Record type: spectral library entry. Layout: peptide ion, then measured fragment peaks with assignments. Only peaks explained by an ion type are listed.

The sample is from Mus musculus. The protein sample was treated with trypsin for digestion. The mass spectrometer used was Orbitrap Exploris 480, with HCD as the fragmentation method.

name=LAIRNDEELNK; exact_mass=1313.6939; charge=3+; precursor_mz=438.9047
m/z	I(rel)	label
147.1129	291	y1
157.1336	607	a2
185.1286	215	b2
243.1447	51	y2-H2O
244.1289	173	y2-NH3
261.1560	358	y2
374.2393	127	y3
485.2691	46	y4-H2O
499.2620	92	int IRND
503.2830	107	y4
509.2530	71	y8++
557.2835	96	y9-NH3++
565.7938	663	y9++
592.3087	46	y10-H2O++
592.7963	110	y10-NH3++
601.3119	999	y10++
632.3266	64	y5
683.3809	62	b6
913.4766	108	a8
941.4683	350	b8
Probability: 0.99

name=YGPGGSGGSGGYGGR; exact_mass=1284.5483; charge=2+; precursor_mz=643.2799
m/z	I(rel)	label
175.1187	110	y1
212.1033	135	int GPG
524.2372	165	y13-H2O++
533.2367	999	y13++
561.7546	248	y14++
566.2679	138	y6
710.3260	187	y8
767.3455	510	y9
854.3790	306	y10
911.4030	427	y11
968.4189	745	y12
Probability: 0.99

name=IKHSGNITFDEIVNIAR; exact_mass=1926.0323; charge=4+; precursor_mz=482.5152
m/z	I(rel)	label
175.1197	178	y1
214.1199	61	int VN
229.1309	64	y2-NH3
242.1877	85	b2
245.0783	96	int DE
246.1562	172	y2
359.2428	127	y3
456.2573	82	y4-NH3
473.2834	999	y4
548.2829	99	b10-H2O++
555.3345	85	y5-NH3
557.2883	317	b10++
572.3517	533	y5
589.3253	76	y10++
613.3062	102	b11-NH3++
621.8137	314	b11++
750.4264	113	b7
1242.6069	104	b11
Probability: 0.99

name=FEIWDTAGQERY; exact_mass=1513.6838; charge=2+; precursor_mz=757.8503
m/z	I(rel)	label
159.0915	174	imm W
249.1233	384	a2
277.1190	999	b2
390.1976	149	b3
652.3036	260	y5
723.3427	246	y6
824.3851	531	y7
939.4139	686	y8
1125.5010	843	y9
1238.5846	280	y10
Probability: 0.99